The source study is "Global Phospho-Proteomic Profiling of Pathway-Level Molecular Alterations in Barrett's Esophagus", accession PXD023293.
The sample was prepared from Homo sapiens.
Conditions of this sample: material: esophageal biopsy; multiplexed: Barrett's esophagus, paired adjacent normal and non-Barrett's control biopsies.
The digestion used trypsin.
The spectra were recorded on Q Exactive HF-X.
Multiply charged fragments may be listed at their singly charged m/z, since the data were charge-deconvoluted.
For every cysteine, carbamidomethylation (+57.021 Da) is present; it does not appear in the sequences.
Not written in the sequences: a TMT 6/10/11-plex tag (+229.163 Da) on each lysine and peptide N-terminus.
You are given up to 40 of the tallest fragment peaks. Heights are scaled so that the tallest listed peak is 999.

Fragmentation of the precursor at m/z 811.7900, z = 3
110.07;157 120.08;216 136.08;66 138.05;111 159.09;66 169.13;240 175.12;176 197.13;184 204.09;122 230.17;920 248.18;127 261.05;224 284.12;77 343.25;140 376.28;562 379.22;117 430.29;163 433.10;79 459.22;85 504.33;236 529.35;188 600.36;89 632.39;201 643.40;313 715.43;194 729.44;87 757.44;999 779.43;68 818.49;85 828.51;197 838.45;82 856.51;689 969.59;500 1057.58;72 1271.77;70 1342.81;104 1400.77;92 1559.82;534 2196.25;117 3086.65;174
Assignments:
* 376.28 = y1
* 504.33 = y2
* 632.39 = y3
* 779.43 = y4
* 343.25 = b1
* 430.29 = b2
* 529.35 = b3
* 643.40 = b4
* 757.44 = b5
* 856.51 = b6
* 969.59 = b7
* 715.43 = y4-CH4SO
* 1057.58 = y7-CH4SO
* 1400.77 = y10-CH4SO
* 729.44 = a5
* 828.51 = a6
* 169.13 = PV-CO internal
* 197.13 = PV internal
* 459.22 = PVFD internal
* 120.08 = immonium F
* 230.17 = cleaved tag
Match: ISVNNVLPVFDNLM[Oxidation]QQK - secure, 99%
Calculated mass: 2432.3503 Da | Error: -0.9 ppm | Protein match: Cathepsin D (CTSD, P07339) | Residues: 206-222 | Species: Homo sapiens | Neutral mass: 2432.348 Da